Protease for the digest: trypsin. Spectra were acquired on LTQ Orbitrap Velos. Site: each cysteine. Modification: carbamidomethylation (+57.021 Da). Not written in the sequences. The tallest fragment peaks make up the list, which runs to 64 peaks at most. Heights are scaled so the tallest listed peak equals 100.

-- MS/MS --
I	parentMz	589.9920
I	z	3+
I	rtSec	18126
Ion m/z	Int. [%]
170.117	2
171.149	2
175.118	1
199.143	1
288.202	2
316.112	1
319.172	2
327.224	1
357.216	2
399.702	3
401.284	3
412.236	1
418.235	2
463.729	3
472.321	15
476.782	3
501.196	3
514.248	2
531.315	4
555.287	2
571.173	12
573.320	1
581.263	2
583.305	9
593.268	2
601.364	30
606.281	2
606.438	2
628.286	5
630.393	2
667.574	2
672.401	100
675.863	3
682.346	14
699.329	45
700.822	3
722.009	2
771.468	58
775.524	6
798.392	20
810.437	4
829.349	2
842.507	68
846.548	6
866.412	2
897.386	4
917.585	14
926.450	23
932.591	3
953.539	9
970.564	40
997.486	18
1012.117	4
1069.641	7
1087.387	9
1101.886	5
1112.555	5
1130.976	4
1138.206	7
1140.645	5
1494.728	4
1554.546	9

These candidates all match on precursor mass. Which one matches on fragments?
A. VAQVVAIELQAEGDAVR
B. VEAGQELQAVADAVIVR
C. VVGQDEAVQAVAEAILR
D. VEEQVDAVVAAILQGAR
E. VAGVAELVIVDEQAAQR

C
In terms of matched b and y ions, the counts are 1 for A, 4 for B, 16 for C, 1 for D and 2 for E.

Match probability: 99%
Fragment ions: 175.118 = y1 +R, 288.202 = y2 +L, 401.284 = y3 +I, 472.321 = y4 +A, 601.364 = y5 +E, 672.401 = y6 +A, 771.468 = y7 +V, 842.507 = y8 +A, 970.564 = y9 +Q, 1069.641 = y10 +V, 199.143 = b2 +VV, 628.286 = b6, 699.329 = b7 +A, 798.392 = b8 +V, 926.450 = b9 +Q, 997.486 = b10 +A, 953.539 = y9-NH3, 476.782 = y9-H2O^2, 171.149 = a2, 316.112 = int(DEA)